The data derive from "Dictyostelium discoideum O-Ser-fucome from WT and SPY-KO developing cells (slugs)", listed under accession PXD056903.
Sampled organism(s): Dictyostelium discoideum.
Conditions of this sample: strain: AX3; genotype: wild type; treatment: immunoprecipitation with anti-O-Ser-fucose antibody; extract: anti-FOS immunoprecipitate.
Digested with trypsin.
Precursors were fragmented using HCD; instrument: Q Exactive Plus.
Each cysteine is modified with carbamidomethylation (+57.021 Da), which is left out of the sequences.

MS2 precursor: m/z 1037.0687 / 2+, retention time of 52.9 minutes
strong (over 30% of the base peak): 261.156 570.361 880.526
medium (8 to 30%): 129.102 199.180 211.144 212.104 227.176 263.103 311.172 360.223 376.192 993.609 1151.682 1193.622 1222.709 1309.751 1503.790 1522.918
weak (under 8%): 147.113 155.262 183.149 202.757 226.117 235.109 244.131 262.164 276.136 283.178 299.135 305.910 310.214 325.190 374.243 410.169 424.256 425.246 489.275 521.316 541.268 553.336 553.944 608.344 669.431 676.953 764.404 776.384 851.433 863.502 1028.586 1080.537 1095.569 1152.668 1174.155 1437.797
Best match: LLFDFQSASALPNVPIVNK [0.99]
Calculated mass: 2072.1306 Da
Precursor mass error: -3.8 ppm
Backbone bonds with an ion: 14 of 18
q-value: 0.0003
Source protein: RCR-type E3 ubiquitin transferase (DDB_G0284853, Q54P29)
Residues: 1967-1985
Measured neutral mass: 2072.123 Da
Peak annotations:
mz,ion
147.113,y1
261.156,y2
360.223,y3
570.361,y5
669.431,y6
880.526,y8
993.609,y9
1151.682,y11
1222.709,y12
1309.751,y13
1437.797,y14
227.176,b2
374.243,b3
489.275,b4
764.404,b6
851.433,b7
1080.537,b10
1193.622,b11
1503.790,b14
129.102,y1-H2O
244.131,y2-NH3
553.336,y5-NH3
863.502,y8-NH3
199.180,a2
183.149,internal LP-CO
211.144,internal LP
212.104,internal PN
235.109,internal FD-CO
263.103,internal FD
276.136,internal FQ
310.214,internal VPI
311.172,internal PNV
325.190,internal LPN
410.169,internal FDF
424.256,internal LPNV